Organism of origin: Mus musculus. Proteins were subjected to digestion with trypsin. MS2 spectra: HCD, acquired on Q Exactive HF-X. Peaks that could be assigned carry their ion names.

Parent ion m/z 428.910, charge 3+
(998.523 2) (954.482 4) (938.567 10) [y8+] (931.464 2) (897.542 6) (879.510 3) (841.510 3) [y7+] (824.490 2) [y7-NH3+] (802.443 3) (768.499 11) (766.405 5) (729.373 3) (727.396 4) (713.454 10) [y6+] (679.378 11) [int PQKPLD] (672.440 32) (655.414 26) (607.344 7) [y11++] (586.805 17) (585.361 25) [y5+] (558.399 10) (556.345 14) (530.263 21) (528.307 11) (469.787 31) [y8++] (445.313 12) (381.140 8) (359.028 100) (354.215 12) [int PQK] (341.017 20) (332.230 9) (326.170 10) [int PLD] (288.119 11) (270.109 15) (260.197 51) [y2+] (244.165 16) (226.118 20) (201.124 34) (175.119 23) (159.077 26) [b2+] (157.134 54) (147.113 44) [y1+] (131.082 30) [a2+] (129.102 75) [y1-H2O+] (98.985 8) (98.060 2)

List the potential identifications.
ASTSPQKPLDLK
Estimated confidence: near certain